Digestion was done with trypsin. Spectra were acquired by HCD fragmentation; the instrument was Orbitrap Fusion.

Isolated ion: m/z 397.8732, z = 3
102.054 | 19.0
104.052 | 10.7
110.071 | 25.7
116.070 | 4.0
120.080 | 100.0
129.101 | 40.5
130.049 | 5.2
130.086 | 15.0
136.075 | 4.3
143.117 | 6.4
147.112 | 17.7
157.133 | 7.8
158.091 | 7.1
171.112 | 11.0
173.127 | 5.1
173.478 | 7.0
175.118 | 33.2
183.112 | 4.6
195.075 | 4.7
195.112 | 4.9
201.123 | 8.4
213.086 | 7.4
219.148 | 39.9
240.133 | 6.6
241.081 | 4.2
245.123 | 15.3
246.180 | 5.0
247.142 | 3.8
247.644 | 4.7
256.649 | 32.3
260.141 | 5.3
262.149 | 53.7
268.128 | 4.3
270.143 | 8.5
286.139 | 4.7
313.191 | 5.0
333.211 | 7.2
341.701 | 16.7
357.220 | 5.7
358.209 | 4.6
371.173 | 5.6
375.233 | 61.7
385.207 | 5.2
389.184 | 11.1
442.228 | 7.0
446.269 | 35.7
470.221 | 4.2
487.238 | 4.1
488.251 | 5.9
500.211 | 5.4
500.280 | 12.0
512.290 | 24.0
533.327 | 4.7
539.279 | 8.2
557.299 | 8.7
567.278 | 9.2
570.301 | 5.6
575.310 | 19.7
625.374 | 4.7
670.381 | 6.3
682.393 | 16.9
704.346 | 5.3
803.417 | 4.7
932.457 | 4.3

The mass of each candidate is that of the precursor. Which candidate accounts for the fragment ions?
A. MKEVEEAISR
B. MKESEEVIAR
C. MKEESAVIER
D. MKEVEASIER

Candidate A. b and y ion matches: 11 for A, 5 for B, 5 for C and 8 for D.

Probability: 99%
Ions assigned: 375.233 y3 | 262.149 y2 | 446.269 y4 | 175.118 y1 | 575.310 y5 | 102.054 Imm-E | 245.123 y2-17 | 389.184 b3 | 104.052 Imm-M | 557.299 y5-18 | 158.091 y1-17 | 488.251 b4 | 357.220 y3-18 | 371.173 b3-18 | 260.141 b2 | 704.346 y6 | 803.417 y7 | 358.209 y3-17 | 932.457 y8